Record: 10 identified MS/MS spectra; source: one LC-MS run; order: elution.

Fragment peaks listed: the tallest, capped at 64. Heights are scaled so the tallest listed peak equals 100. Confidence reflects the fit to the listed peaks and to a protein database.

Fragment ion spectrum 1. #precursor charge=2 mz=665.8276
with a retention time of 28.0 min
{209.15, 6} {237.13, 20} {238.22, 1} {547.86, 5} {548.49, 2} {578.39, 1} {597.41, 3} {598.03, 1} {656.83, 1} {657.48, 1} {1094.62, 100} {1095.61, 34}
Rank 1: HVPSAFNSQSTR (90%)
Modified residues: none
Neutral mass: 1329.641 Da
Residues the ladder does not order: P3-N7, S8-R12
Marked peaks:
{209.15, 6}(a2) {237.13, 20}(b2) {238.22, 1}(?) {547.86, 5}(y10++) {548.49, 2}(?) {578.39, 1}(y5) {597.41, 3}(y11++) {598.03, 1}(?) {656.83, 1}(?) {657.48, 1}(?) {1094.62, 100}(y10) {1095.61, 34}(y10 13C)

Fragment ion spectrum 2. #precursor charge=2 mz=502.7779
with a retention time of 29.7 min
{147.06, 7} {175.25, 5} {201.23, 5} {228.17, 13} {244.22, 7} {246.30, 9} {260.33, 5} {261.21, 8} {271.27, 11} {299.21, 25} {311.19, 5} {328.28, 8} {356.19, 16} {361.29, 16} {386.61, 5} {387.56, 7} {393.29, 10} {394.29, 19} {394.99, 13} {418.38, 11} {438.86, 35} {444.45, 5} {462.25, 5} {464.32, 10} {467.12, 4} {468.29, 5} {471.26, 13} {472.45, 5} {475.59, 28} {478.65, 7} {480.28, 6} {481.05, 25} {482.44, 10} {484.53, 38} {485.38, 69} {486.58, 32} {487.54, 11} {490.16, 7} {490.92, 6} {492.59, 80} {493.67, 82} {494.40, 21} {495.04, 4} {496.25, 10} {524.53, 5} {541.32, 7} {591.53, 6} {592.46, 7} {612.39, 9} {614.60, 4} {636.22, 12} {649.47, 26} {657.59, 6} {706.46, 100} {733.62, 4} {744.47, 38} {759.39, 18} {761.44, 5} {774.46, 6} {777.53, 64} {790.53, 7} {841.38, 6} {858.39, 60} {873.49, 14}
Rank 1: GAVAGGQAFVK (99%)
Modified residues: none
Neutral mass: 1003.541 Da
Residues the ladder does not order: G1-A2
Marked peaks:
{147.06, 7}(y1) {175.25, 5}(?) {201.23, 5}(?) {228.17, 13}(b3) {244.22, 7}(?) {246.30, 9}(y2) {260.33, 5}(?) {261.21, 8}(?) {271.27, 11}(a4) {299.21, 25}(b4) {311.19, 5}(?) {328.28, 8}(a5) {356.19, 16}(b5) {361.29, 16}(?) {386.61, 5}(?) {387.56, 7}(?) {393.29, 10}(y3) {394.29, 19}(?) {394.99, 13}(?) {418.38, 11}(?) {438.86, 35}(y9++) {444.45, 5}(?) {462.25, 5}(?) {464.32, 10}(y4) {467.12, 4}(?) {468.29, 5}(?) {471.26, 13}(?) {472.45, 5}(?) {475.59, 28}(?) {478.65, 7}(?) {480.28, 6}(?) {481.05, 25}(?) {482.44, 10}(?) {484.53, 38}(?) {485.38, 69}(?) {486.58, 32}(?) {487.54, 11}(?) {490.16, 7}(?) {490.92, 6}(?) {492.59, 80}(?) {493.67, 82}(p-H2O++) {494.40, 21}(?) {495.04, 4}(?) {496.25, 10}(?) {524.53, 5}(?) {541.32, 7}(b7) {591.53, 6}(?) {592.46, 7}(y5) {612.39, 9}(b8) {614.60, 4}(?) {636.22, 12}(?) {649.47, 26}(y6) {657.59, 6}(?) {706.46, 100}(y7) {733.62, 4}(?) {744.47, 38}(?) {759.39, 18}(b9) {761.44, 5}(?) {774.46, 6}(?) {777.53, 64}(y8) {790.53, 7}(?) {841.38, 6}(b10-NH3) {858.39, 60}(b10) {873.49, 14}(?)

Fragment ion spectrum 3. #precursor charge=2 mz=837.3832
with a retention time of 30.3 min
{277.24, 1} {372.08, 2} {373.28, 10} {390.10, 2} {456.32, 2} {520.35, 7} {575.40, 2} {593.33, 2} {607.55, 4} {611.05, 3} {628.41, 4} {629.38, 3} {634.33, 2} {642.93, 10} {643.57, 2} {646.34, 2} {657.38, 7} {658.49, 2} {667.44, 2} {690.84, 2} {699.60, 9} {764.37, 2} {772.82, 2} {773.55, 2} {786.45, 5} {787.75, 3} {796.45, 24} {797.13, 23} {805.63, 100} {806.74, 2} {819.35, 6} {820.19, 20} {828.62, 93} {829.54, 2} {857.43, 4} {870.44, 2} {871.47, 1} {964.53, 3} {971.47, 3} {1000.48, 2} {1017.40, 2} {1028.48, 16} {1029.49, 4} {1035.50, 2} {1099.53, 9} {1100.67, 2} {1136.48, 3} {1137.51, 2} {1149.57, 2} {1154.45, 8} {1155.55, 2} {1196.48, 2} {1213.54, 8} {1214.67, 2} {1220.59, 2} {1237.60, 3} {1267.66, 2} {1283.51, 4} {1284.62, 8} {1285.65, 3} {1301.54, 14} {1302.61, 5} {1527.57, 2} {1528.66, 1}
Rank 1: EFIANAGNAEHM[+15.9949]PEK (99%)
Modified residues: oxidation on M12
Organism: Bacteroides thetaiotaomicron
Neutral mass: 1672.752 Da
Residues the ladder does not order: P13-K15
Marked peaks:
{277.24, 1}(?) {372.08, 2}(?) {373.28, 10}(y3) {390.10, 2}(?) {456.32, 2}(?) {520.35, 7}(y4) {575.40, 2}(b5) {593.33, 2}(?) {607.55, 4}(y11++) {611.05, 3}(?) {628.41, 4}(b6-H2O) {629.38, 3}(?) {634.33, 2}(?) {642.93, 10}(y12++) {643.57, 2}(?) {646.34, 2}(b6) {657.38, 7}(y5) {658.49, 2}(y5 13C) {667.44, 2}(?) {690.84, 2}(?) {699.60, 9}(y13++) {764.37, 2}(?) {772.82, 2}(y14++) {773.55, 2}(?) {786.45, 5}(y6) {787.75, 3}(?) {796.45, 24}(?) {797.13, 23}(?) {805.63, 100}(?) {806.74, 2}(?) {819.35, 6}(?) {820.19, 20}(?) {828.62, 93}(p-H2O++) {829.54, 2}(?) {857.43, 4}(y7) {870.44, 2}(b9-H2O) {871.47, 1}(?) {964.53, 3}(?) {971.47, 3}(y8) {1000.48, 2}(b10-NH3) {1017.40, 2}(?) {1028.48, 16}(y9) {1029.49, 4}(y9 13C) {1035.50, 2}(?) {1099.53, 9}(y10) {1100.67, 2}(y10 13C) {1136.48, 3}(b11-H2O) {1137.51, 2}(?) {1149.57, 2}(?) {1154.45, 8}(b11) {1155.55, 2}(b11 13C) {1196.48, 2}(?) {1213.54, 8}(y11) {1214.67, 2}(y11 13C) {1220.59, 2}(?) {1237.60, 3}(?) {1267.66, 2}(?) {1283.51, 4}(b12-H2O) {1284.62, 8}(?) {1285.65, 3}(?) {1301.54, 14}(b12) {1302.61, 5}(b12 13C) {1527.57, 2}(?) {1528.66, 1}(?)

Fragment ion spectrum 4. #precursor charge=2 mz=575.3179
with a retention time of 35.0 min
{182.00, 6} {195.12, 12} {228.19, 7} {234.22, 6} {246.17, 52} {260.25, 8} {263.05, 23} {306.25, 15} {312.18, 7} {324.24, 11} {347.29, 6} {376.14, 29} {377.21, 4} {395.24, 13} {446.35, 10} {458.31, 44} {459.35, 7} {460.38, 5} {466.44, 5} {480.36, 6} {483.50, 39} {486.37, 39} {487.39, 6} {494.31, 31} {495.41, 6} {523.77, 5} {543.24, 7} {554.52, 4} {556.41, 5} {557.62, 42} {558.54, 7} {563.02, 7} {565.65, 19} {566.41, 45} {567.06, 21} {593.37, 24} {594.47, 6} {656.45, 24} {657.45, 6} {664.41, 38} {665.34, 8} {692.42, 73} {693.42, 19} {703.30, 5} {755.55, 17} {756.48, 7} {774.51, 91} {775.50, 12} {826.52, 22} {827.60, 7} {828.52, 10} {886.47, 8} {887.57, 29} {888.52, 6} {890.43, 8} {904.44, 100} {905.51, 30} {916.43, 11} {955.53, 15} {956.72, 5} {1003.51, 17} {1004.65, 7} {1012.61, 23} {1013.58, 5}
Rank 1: HGEAVVVPDVK (99%)
Modified residues: none
Neutral mass: 1148.621 Da
Residues the ladder does not order: P8-D9
Marked peaks:
{182.00, 6}(?) {195.12, 12}(b2) {228.19, 7}(y2-H2O) {234.22, 6}(?) {246.17, 52}(y2) {260.25, 8}(?) {263.05, 23}(?) {306.25, 15}(b3-H2O) {312.18, 7}(?) {324.24, 11}(b3) {347.29, 6}(?) {376.14, 29}(?) {377.21, 4}(?) {395.24, 13}(b4) {446.35, 10}(?) {458.31, 44}(y4) {459.35, 7}(y4 13C) {460.38, 5}(?) {466.44, 5}(?) {480.36, 6}(?) {483.50, 39}(?) {486.37, 39}(?) {487.39, 6}(?) {494.31, 31}(b5) {495.41, 6}(b5 13C) {523.77, 5}(?) {543.24, 7}(?) {554.52, 4}(?) {556.41, 5}(?) {557.62, 42}(?) {558.54, 7}(?) {563.02, 7}(?) {565.65, 19}(?) {566.41, 45}(p-H2O++) {567.06, 21}(?) {593.37, 24}(b6) {594.47, 6}(b6 13C) {656.45, 24}(y6) {657.45, 6}(y6 13C) {664.41, 38}(?) {665.34, 8}(?) {692.42, 73}(b7) {693.42, 19}(b7 13C) {703.30, 5}(?) {755.55, 17}(y7) {756.48, 7}(y7 13C) {774.51, 91}(?) {775.50, 12}(?) {826.52, 22}(y8) {827.60, 7}(y8 13C) {828.52, 10}(?) {886.47, 8}(b9-H2O) {887.57, 29}(?) {888.52, 6}(?) {890.43, 8}(?) {904.44, 100}(b9) {905.51, 30}(b9 13C) {916.43, 11}(?) {955.53, 15}(y9) {956.72, 5}(y9 13C) {1003.51, 17}(b10) {1004.65, 7}(b10 13C) {1012.61, 23}(y10) {1013.58, 5}(y10 13C)

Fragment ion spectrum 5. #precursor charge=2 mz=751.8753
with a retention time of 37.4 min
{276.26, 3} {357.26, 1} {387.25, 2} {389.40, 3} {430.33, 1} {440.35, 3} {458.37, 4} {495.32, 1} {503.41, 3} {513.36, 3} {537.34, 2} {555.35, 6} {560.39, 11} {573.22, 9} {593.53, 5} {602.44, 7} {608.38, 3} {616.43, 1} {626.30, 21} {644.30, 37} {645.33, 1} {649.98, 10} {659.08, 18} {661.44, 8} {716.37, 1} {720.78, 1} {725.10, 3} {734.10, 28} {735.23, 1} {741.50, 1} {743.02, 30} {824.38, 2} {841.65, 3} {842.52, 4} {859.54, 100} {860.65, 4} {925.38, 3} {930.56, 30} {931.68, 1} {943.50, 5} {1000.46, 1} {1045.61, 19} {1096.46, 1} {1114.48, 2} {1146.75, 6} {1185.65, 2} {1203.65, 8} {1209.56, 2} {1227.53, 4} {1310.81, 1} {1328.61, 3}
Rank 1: ADIGTDAPTTGNLTR (99%)
Modified residues: none
Organism: Bacteroides thetaiotaomicron
Neutral mass: 1501.736 Da
Residues the ladder does not order: A1-D2
Marked peaks:
{276.26, 3}(y2) {357.26, 1}(b4) {387.25, 2}(?) {389.40, 3}(y3) {430.33, 1}(?) {440.35, 3}(b5-H2O) {458.37, 4}(b5) {495.32, 1}(?) {503.41, 3}(y4) {513.36, 3}(?) {537.34, 2}(?) {555.35, 6}(b6-H2O) {560.39, 11}(y5) {573.22, 9}(b6) {593.53, 5}(y12-H2O++) {602.44, 7}(y12++) {608.38, 3}(?) {616.43, 1}(?) {626.30, 21}(b7-H2O) {644.30, 37}(b7) {645.33, 1}(b7 13C) {649.98, 10}(y13-H2O++) {659.08, 18}(y13++) {661.44, 8}(y6) {716.37, 1}(?) {720.78, 1}(?) {725.10, 3}(?) {734.10, 28}(?) {735.23, 1}(?) {741.50, 1}(b8) {743.02, 30}(p-H2O++) {824.38, 2}(?) {841.65, 3}(y8-H2O) {842.52, 4}(?) {859.54, 100}(y8) {860.65, 4}(y8 13C) {925.38, 3}(b10-H2O) {930.56, 30}(y9) {931.68, 1}(y9 13C) {943.50, 5}(b10) {1000.46, 1}(?) {1045.61, 19}(y10) {1096.46, 1}(?) {1114.48, 2}(?) {1146.75, 6}(y11) {1185.65, 2}(y12-H2O) {1203.65, 8}(y12) {1209.56, 2}(b13-H2O) {1227.53, 4}(b13) {1310.81, 1}(?) {1328.61, 3}(b14)

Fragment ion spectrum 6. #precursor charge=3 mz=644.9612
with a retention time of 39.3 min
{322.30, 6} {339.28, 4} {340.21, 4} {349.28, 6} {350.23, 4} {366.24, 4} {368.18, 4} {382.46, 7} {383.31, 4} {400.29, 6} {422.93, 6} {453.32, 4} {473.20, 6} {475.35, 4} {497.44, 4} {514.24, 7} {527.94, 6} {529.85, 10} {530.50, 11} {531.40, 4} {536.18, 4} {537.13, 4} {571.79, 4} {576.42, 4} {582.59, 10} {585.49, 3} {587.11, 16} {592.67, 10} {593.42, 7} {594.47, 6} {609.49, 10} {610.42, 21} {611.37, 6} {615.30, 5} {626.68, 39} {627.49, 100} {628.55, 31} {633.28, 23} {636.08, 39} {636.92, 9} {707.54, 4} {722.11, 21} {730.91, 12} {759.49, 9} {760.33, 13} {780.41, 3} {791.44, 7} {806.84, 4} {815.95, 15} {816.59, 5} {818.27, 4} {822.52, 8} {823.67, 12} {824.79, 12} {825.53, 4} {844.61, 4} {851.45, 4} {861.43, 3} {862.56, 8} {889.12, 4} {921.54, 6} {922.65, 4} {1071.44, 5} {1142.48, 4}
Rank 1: GVQGMGESDPIASNDTAAGR (90%)
Modified residues: none
Neutral mass: 1931.862 Da
Residues the ladder does not order: G1-V2, G4-M5, E7-D9, P10-I11, S13-D15, T16-R20
Marked peaks:
{322.30, 6}(?) {339.28, 4}(?) {340.21, 4}(?) {349.28, 6}(?) {350.23, 4}(?) {366.24, 4}(?) {368.18, 4}(?) {382.46, 7}(?) {383.31, 4}(?) {400.29, 6}(?) {422.93, 6}(?) {453.32, 4}(?) {473.20, 6}(b5) {475.35, 4}(y5) {497.44, 4}(?) {514.24, 7}(?) {527.94, 6}(?) {529.85, 10}(?) {530.50, 11}(b6) {531.40, 4}(b6 13C) {536.18, 4}(?) {537.13, 4}(?) {571.79, 4}(?) {576.42, 4}(?) {582.59, 10}(?) {585.49, 3}(?) {587.11, 16}(?) {592.67, 10}(?) {593.42, 7}(?) {594.47, 6}(?) {609.49, 10}(?) {610.42, 21}(?) {611.37, 6}(?) {615.30, 5}(?) {626.68, 39}(?) {627.49, 100}(?) {628.55, 31}(?) {633.28, 23}(?) {636.08, 39}(?) {636.92, 9}(?) {707.54, 4}(?) {722.11, 21}(y15-H2O++) {730.91, 12}(y15++) {759.49, 9}(?) {760.33, 13}(?) {780.41, 3}(?) {791.44, 7}(y8) {806.84, 4}(?) {815.95, 15}(b17++ or y17-H2O++) {816.59, 5}(?) {818.27, 4}(?) {822.52, 8}(?) {823.67, 12}(?) {824.79, 12}(y17++) {825.53, 4}(?) {844.61, 4}(?) {851.45, 4}(?) {861.43, 3}(b9) {862.56, 8}(y9) {889.12, 4}(y18++) {921.54, 6}(?) {922.65, 4}(?) {1071.44, 5}(b11) {1142.48, 4}(b12)

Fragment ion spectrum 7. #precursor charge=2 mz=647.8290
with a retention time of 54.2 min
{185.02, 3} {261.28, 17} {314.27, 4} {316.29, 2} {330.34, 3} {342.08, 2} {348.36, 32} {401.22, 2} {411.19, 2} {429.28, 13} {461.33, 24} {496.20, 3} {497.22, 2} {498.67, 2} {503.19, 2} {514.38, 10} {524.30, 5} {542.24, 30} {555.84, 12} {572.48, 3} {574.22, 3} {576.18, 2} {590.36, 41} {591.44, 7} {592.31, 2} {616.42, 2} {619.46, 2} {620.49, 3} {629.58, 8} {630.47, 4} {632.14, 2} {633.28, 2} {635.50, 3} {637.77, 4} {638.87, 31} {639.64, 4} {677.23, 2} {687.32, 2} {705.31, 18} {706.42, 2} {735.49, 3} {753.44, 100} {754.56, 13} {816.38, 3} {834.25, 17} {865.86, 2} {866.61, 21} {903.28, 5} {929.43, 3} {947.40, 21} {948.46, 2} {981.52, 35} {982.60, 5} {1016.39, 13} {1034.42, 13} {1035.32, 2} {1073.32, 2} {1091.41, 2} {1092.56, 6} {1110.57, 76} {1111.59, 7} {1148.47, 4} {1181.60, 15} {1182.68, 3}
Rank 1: IAEDLYELSGGK (99%)
Modified residues: none
Organism: Bacteroides thetaiotaomicron
Neutral mass: 1293.643 Da
Residues the ladder does not order: none
Marked peaks:
{185.02, 3}(b2) {261.28, 17}(y3) {314.27, 4}(b3) {316.29, 2}(?) {330.34, 3}(y4-H2O) {342.08, 2}(?) {348.36, 32}(y4) {401.22, 2}(a4) {411.19, 2}(b4-H2O) {429.28, 13}(b4) {461.33, 24}(y5) {496.20, 3}(?) {497.22, 2}(?) {498.67, 2}(?) {503.19, 2}(?) {514.38, 10}(a5) {524.30, 5}(b5-H2O) {542.24, 30}(b5) {555.84, 12}(y10++) {572.48, 3}(y6-H2O) {574.22, 3}(?) {576.18, 2}(?) {590.36, 41}(y6) {591.44, 7}(?) {592.31, 2}(?) {616.42, 2}(?) {619.46, 2}(?) {620.49, 3}(?) {629.58, 8}(?) {630.47, 4}(?) {632.14, 2}(?) {633.28, 2}(?) {635.50, 3}(?) {637.77, 4}(?) {638.87, 31}(p-H2O++) {639.64, 4}(?) {677.23, 2}(?) {687.32, 2}(b6-H2O) {705.31, 18}(b6) {706.42, 2}(b6 13C) {735.49, 3}(y7-H2O) {753.44, 100}(y7) {754.56, 13}(y7 13C) {816.38, 3}(b7-H2O) {834.25, 17}(b7) {865.86, 2}(?) {866.61, 21}(y8) {903.28, 5}(?) {929.43, 3}(b8-H2O) {947.40, 21}(b8) {948.46, 2}(b8 13C) {981.52, 35}(y9) {982.60, 5}(y9 13C) {1016.39, 13}(b9-H2O) {1034.42, 13}(b9) {1035.32, 2}(b9 13C) {1073.32, 2}(?) {1091.41, 2}(b10) {1092.56, 6}(y10-H2O) {1110.57, 76}(y10) {1111.59, 7}(y10 13C) {1148.47, 4}(b11) {1181.60, 15}(y11) {1182.68, 3}(y11 13C)

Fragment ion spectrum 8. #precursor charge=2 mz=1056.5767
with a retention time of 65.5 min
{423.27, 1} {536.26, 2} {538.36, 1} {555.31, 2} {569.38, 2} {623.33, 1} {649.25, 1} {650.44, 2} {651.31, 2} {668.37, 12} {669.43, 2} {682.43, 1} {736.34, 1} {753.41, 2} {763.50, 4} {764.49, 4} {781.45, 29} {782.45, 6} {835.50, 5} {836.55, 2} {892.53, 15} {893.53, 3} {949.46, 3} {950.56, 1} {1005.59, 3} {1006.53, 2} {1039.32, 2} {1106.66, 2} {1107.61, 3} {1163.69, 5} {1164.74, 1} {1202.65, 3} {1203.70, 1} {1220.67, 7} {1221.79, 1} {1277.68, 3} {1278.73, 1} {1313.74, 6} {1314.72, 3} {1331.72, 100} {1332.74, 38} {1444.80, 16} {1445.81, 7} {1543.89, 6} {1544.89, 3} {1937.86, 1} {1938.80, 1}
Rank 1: LLDQVVIPAGTLGPNQSYAR (90%)
Modified residues: none
Organism: Bacteroides thetaiotaomicron
Neutral mass: 2111.139 Da
Residues the ladder does not order: L1-V5, P8-A9, G10-T11, P14-R20
Marked peaks:
{423.27, 1}(?) {536.26, 2}(?) {538.36, 1}(?) {555.31, 2}(?) {569.38, 2}(b5) {623.33, 1}(?) {649.25, 1}(?) {650.44, 2}(b6-H2O) {651.31, 2}(?) {668.37, 12}(b6) {669.43, 2}(b6 13C) {682.43, 1}(?) {736.34, 1}(?) {753.41, 2}(?) {763.50, 4}(b7-H2O) {764.49, 4}(?) {781.45, 29}(b7) {782.45, 6}(b7 13C) {835.50, 5}(y7) {836.55, 2}(y7 13C) {892.53, 15}(y8) {893.53, 3}(y8 13C) {949.46, 3}(b9) {950.56, 1}(b9 13C) {1005.59, 3}(y9) {1006.53, 2}(?) {1039.32, 2}(?) {1106.66, 2}(?) {1107.61, 3}(b11) {1163.69, 5}(y11) {1164.74, 1}(y11 13C) {1202.65, 3}(b12-H2O) {1203.70, 1}(?) {1220.67, 7}(b12) {1221.79, 1}(b12 13C) {1277.68, 3}(b13) {1278.73, 1}(b13 13C) {1313.74, 6}(y13-H2O) {1314.72, 3}(?) {1331.72, 100}(y13) {1332.74, 38}(y13 13C) {1444.80, 16}(y14) {1445.81, 7}(y14 13C) {1543.89, 6}(y15) {1544.89, 3}(y15 13C) {1937.86, 1}(?) {1938.80, 1}(?)

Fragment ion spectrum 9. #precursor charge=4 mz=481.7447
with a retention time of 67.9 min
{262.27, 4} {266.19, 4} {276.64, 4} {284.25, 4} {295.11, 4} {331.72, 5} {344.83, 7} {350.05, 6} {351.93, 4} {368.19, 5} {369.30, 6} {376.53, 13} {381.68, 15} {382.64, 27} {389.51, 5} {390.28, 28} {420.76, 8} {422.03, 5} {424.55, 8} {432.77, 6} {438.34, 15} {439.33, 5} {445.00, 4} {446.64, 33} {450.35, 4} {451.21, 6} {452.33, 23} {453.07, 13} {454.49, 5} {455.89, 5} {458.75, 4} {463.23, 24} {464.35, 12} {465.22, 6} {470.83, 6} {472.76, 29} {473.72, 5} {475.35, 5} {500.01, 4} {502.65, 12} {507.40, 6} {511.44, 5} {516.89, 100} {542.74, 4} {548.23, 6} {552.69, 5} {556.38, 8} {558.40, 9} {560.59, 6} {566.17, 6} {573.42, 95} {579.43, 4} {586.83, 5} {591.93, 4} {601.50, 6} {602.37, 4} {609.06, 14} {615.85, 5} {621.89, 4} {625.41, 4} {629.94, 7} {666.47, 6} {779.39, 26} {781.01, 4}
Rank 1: DHGLENLIEGELRPGM[+15.9949]K (90%)
Modified residues: oxidation on M16
Organism: Bacteroides thetaiotaomicron
Neutral mass: 1922.950 Da
Residues the ladder does not order: D1-L7, G10-K17
Marked peaks:
{262.27, 4}(?) {266.19, 4}(?) {276.64, 4}(?) {284.25, 4}(?) {295.11, 4}(?) {331.72, 5}(?) {344.83, 7}(?) {350.05, 6}(?) {351.93, 4}(?) {368.19, 5}(?) {369.30, 6}(?) {376.53, 13}(?) {381.68, 15}(?) {382.64, 27}(y10+++) {389.51, 5}(?) {390.28, 28}(b7++) {420.76, 8}(?) {422.03, 5}(?) {424.55, 8}(?) {432.77, 6}(?) {438.34, 15}(?) {439.33, 5}(?) {445.00, 4}(?) {446.64, 33}(b8++) {450.35, 4}(?) {451.21, 6}(?) {452.33, 23}(y8++) {453.07, 13}(?) {454.49, 5}(?) {455.89, 5}(?) {458.75, 4}(?) {463.23, 24}(?) {464.35, 12}(?) {465.22, 6}(?) {470.83, 6}(?) {472.76, 29}(?) {473.72, 5}(?) {475.35, 5}(?) {500.01, 4}(?) {502.65, 12}(?) {507.40, 6}(?) {511.44, 5}(?) {516.89, 100}(y9++) {542.74, 4}(?) {548.23, 6}(?) {552.69, 5}(?) {556.38, 8}(?) {558.40, 9}(?) {560.59, 6}(?) {566.17, 6}(?) {573.42, 95}(y10++) {579.43, 4}(?) {586.83, 5}(?) {591.93, 4}(?) {601.50, 6}(?) {602.37, 4}(?) {609.06, 14}(?) {615.85, 5}(?) {621.89, 4}(?) {625.41, 4}(?) {629.94, 7}(?) {666.47, 6}(?) {779.39, 26}(b7) {781.01, 4}(?)

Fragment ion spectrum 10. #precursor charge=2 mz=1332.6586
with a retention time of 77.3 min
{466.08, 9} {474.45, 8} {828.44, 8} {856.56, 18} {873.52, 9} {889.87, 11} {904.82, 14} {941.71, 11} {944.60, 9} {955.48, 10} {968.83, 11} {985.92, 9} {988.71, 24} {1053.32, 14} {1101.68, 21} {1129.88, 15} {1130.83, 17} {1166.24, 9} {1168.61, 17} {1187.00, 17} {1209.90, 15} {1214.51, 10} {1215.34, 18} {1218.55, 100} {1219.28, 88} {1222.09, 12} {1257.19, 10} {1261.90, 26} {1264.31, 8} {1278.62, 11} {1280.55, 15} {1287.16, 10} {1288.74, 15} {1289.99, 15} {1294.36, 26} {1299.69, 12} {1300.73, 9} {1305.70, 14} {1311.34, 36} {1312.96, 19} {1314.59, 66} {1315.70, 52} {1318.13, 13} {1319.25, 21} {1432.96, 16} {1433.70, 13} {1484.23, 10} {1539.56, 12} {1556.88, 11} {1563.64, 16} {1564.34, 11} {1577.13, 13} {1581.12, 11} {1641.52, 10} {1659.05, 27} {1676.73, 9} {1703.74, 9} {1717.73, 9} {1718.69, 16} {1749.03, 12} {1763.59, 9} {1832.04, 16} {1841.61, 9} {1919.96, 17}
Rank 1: DIPGDTSFLEM[+15.9949]LDILNEQLISER (90%)
Modified residues: oxidation on M11
Organism: Bacteroides thetaiotaomicron
Neutral mass: 2663.303 Da
Residues the ladder does not order: D1-I2, P3-F8, E10-D13, N16-E17, Q18-R23
Marked peaks:
{466.08, 9}(?) {474.45, 8}(?) {828.44, 8}(?) {856.56, 18}(y7-H2O) {873.52, 9}(?) {889.87, 11}(?) {904.82, 14}(?) {941.71, 11}(?) {944.60, 9}(?) {955.48, 10}(?) {968.83, 11}(?) {985.92, 9}(?) {988.71, 24}(y8) {1053.32, 14}(?) {1101.68, 21}(y9) {1129.88, 15}(?) {1130.83, 17}(?) {1166.24, 9}(?) {1168.61, 17}(?) {1187.00, 17}(?) {1209.90, 15}(?) {1214.51, 10}(y10) {1215.34, 18}(?) {1218.55, 100}(y21++) {1219.28, 88}(?) {1222.09, 12}(?) {1257.19, 10}(?) {1261.90, 26}(?) {1264.31, 8}(?) {1278.62, 11}(?) {1280.55, 15}(?) {1287.16, 10}(?) {1288.74, 15}(?) {1289.99, 15}(?) {1294.36, 26}(?) {1299.69, 12}(?) {1300.73, 9}(?) {1305.70, 14}(?) {1311.34, 36}(?) {1312.96, 19}(?) {1314.59, 66}(?) {1315.70, 52}(?) {1318.13, 13}(?) {1319.25, 21}(?) {1432.96, 16}(?) {1433.70, 13}(?) {1484.23, 10}(?) {1539.56, 12}(?) {1556.88, 11}(?) {1563.64, 16}(b14) {1564.34, 11}(?) {1577.13, 13}(?) {1581.12, 11}(?) {1641.52, 10}(?) {1659.05, 27}(?) {1676.73, 9}(b15) {1703.74, 9}(?) {1717.73, 9}(?) {1718.69, 16}(y14) {1749.03, 12}(?) {1763.59, 9}(?) {1832.04, 16}(y15) {1841.61, 9}(?) {1919.96, 17}(b17)

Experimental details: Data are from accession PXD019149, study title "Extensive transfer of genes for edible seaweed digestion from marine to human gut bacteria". The origin of the sample is Bacteroides thetaiotaomicron. Proteolytic enzyme: trypsin. Instrument used: LTQ Orbitrap Classic. Fragmentation used: CID. Expect fragment mass errors of up to 0.5 m/z.